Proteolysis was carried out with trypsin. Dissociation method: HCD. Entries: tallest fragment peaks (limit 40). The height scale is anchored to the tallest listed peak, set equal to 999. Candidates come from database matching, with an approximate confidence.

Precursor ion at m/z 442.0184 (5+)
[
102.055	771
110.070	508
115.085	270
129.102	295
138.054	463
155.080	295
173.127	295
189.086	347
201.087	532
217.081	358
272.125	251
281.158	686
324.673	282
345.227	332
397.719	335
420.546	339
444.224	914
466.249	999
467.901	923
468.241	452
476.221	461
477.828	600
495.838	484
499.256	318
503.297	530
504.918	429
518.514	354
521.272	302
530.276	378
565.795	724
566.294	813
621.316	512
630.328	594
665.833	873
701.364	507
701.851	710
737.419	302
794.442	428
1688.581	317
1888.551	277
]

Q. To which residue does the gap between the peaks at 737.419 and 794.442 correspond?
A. Delta = 57.023; match: glycine (G) (residue mass 57.021).

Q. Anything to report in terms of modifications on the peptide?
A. Yes. What should be reported: oxidation on M2.

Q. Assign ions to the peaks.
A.
  345.227 y3
  503.297 y5
  737.419 y7
  794.442 y8
  397.719 y8++
  466.249 y9++
  530.276 y10++
  565.795 y11++
  630.328 y12++
  420.546 y12+++
  665.833 y13++
  444.224 y13+++
  701.364 y14++
  467.901 y14+++
  476.221 b4
  521.272 y10-H2O++
  621.316 y12-H2O++
  201.087 internal EA
  217.081 internal SE
  272.125 internal EAA
  102.055 imm(E)
  110.070 imm(H)
  566.294 y11++ 13C

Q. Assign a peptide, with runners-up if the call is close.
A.
1. AM[Oxidation]KELSEAAEAQHGPHSAVAR (prob. 0.99)

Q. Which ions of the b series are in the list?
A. b4.

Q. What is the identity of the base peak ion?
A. What appears at m/z 466.249 is y9++, namely the last 9 residues (HGPHSAVAR), charge 2+.

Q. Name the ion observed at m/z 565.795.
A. It is y11++ at m/z 565.795: the last 11 residues (AQHGPHSAVAR), charge 2+.

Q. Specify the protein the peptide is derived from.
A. Syntaxin-11 (STX11, O75558), residues 106 to 126.